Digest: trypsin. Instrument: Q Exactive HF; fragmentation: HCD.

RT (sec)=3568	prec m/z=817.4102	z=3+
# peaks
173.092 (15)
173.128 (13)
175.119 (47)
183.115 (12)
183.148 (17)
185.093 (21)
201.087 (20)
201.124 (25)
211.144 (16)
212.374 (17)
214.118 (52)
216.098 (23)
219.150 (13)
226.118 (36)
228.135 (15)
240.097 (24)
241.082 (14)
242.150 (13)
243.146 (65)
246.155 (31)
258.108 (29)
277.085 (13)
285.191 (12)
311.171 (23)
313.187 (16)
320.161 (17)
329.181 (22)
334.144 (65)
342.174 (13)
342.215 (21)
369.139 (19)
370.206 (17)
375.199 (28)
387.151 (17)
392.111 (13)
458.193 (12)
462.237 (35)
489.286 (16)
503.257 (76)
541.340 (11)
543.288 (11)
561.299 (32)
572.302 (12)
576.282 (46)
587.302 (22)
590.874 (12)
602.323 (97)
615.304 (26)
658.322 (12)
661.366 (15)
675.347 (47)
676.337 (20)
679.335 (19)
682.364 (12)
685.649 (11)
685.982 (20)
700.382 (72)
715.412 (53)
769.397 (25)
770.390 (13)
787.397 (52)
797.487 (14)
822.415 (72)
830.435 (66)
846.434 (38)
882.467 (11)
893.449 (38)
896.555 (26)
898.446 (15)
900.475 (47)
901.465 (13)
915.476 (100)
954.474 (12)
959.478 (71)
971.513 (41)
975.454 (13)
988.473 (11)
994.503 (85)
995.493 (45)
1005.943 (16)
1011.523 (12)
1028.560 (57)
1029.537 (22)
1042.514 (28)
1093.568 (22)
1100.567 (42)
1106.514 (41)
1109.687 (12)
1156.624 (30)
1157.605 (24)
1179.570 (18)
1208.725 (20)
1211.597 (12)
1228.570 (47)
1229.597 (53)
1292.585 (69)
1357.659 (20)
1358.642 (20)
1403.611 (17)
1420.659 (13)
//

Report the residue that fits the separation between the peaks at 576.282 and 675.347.
The gap equals 99.065 and corresponds to valine (V), which has a residue mass of 99.068.

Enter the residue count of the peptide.
It has 22 residues.

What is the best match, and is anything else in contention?
1) LSQDKQSLAEEQVTAFVNKPSM | 99%

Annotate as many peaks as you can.
a2 173.13 | b2-H2O 183.12 | b2 201.12 | b3-H2O 311.17 | internal-KPS 313.19 | internal-TAF 320.16 | b3 329.18 | y3 334.14 | b6-NH3++ 342.17 | internal-VNK 342.22 | internal-EEQ-H2O 369.14 | internal-EEQ 387.15 | y4 462.24 | b5 572.30 | y5 576.28 | b11++ 615.30 | y6-NH3 658.32 | y6 675.35 | b12++ 679.34 | b14-H2O++ 770.39 | b7 787.40 | y7 822.42 | b8-H2O 882.47 | y8 893.45 | b8 900.48 | b9 971.51 | y9 994.50 | y18-NH3++ 995.49 | y10 1093.57 | b10 1100.57 | b11-H2O 1211.60 | b11 1229.60 | b12 1357.66

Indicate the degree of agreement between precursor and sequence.
The theoretical value, m/z 817.4126, yields a relative error of -2.9 ppm.